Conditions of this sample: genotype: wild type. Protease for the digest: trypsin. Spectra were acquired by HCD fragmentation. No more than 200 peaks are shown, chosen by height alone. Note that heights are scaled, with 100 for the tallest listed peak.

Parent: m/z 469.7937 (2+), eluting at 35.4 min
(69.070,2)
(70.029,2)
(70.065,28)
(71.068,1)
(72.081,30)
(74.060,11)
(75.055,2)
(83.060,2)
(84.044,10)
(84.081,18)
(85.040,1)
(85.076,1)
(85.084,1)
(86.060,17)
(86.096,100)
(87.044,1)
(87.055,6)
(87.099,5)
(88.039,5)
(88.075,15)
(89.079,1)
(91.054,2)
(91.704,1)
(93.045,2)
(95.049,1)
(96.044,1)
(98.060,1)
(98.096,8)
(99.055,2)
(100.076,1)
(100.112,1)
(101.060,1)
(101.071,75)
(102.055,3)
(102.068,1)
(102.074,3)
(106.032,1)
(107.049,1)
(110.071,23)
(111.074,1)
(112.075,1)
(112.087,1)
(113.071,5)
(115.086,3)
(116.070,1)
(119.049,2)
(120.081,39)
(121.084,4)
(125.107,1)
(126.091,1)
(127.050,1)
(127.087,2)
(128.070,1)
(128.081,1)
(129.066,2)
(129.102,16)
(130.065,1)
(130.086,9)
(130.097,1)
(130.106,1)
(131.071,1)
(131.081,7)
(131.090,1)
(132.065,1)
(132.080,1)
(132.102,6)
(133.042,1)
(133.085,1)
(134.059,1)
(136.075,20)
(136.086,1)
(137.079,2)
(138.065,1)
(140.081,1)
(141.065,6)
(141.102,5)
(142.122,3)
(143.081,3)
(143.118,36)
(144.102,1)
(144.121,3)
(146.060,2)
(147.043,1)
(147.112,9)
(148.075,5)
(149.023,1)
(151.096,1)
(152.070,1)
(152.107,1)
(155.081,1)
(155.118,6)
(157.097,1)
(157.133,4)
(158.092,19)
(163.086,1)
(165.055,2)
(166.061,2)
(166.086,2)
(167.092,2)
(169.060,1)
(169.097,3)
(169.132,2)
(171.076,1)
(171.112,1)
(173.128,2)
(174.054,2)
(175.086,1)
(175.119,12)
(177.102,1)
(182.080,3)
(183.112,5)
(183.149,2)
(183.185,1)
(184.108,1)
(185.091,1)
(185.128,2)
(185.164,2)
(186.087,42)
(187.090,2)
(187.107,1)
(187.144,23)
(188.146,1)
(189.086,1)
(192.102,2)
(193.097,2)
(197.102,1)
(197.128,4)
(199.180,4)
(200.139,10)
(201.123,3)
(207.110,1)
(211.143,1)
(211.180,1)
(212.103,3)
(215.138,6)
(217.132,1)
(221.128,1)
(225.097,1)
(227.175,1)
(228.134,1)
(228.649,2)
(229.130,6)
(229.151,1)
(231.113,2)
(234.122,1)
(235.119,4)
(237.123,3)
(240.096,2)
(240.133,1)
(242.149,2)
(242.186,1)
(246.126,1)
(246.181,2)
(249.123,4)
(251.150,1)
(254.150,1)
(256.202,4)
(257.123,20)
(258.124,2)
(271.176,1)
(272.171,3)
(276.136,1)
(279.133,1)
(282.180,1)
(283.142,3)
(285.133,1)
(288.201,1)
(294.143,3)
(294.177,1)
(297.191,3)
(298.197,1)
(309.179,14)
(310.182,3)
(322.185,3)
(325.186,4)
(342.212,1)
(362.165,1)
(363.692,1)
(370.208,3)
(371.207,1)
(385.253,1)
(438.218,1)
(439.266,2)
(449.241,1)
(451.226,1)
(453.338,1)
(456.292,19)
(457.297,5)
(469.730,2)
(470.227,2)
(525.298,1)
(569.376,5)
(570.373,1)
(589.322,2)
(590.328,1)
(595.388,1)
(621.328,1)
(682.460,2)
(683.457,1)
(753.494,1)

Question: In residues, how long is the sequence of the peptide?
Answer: Residue count: 9.

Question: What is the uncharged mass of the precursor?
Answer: 937.573 Da, from (m/z − 1.00728) × 2.

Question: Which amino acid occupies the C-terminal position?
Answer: R (arginine).

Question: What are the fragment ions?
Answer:
86.096: imm(L/I)
101.071: a1
186.087: b2
70.065: imm(P)
257.123: b3
158.092: a2
456.292: y4
175.119: y1
229.130: a3
569.376: y5
457.297: y4 13C
87.099: imm(L/I) 13C
370.208: b4
102.074: a1 13C
187.090: b2 13C
258.124: b3 13C
439.266: y4-NH3
682.460: y6
242.149: int GAL
129.066: b1
228.649: y4^2
71.068: imm(P) 13C
342.212: y3-NH3
112.087: imm(R-NH3)
288.201: y2
753.494: y7
683.457: y6 13C
271.176: y2-NH3
229.151: y4^2 13C
282.180: int LPA
371.207: b4 13C

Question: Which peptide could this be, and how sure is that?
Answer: (cam)-AGALLPAIR
Chance of being right: 85%
Alternatives: anything else 15%

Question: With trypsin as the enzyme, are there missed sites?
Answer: It has none.

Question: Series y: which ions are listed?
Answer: y1, y2, y4, y5, y6 and y7.